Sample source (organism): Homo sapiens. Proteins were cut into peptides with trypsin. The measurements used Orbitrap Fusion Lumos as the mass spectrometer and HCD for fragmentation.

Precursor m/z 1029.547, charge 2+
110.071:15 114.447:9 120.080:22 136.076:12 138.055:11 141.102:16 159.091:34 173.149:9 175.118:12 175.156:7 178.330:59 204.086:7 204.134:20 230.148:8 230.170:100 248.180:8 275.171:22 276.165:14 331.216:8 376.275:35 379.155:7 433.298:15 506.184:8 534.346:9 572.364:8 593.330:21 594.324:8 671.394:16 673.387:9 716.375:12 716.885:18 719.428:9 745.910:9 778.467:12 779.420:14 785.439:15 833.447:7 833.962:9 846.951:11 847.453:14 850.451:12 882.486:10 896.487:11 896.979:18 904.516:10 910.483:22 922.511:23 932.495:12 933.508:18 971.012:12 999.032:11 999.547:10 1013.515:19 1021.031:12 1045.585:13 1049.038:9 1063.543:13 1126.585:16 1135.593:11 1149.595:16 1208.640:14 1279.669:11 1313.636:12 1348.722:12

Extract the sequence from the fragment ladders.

Precursor m/z = 1029.547, charge = 2+, neutral mass = 2057.079 Da.

y ladder (C-terminus first), start = water + proton (19.018):
y1 376.275: +357.257 = K(+229.16)
y2 433.298: +57.023 = G
y3 593.330: +160.032 = C(+57.02)
y4 779.420: +186.090 = W
y5 850.451: +71.031 = A
y6 1013.515: +163.064 = Y
y7 1126.585: +113.070 = L/I
From the end of the y ladder to the whole peptide (MH+): 931.50 = a gap that this step does not resolve

Reading from the N-terminal end, the b series starts at a proton (1.007):
b(n) 671.394: +670.387 = a gap that this step does not resolve
b(n) 785.439: +114.045 = N
b(n) 932.495: +147.056 = F
b(n) 1045.585: +113.090 = L/I
b(n) 1208.640: +163.055 = Y
b(n) 1279.669: +71.029 = A

From these steps alone: <gap 670.387>NFLYAWC(cam)GK(tmt). Each L may be isoleucine.

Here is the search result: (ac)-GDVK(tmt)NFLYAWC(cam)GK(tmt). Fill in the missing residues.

Gap 670.387 -> (ac)-GDVK(tmt) (670.385)
Peptide mass: 2057.081 Da (calculated).

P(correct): 99%
Matched peaks:
- 230.170: whole tag
- 376.275: y1
- 159.091: imm. W
- 922.511: y11^2
- 120.080: imm. F
- 593.330: y3
- 1013.515: y6
- 671.394: b4
- 1126.585: y7
- 785.439: b5
- 433.298: y2
- 779.420: y4
- 1208.640: b8
- 1045.585: b7
- 932.495: b6
- 850.451: y5
- 971.012: y12-H2O^2
- 1021.031: parent-NH3^2
- 136.076: imm. Y
- 1279.669: b9
- 572.364: internal DVK(tmt)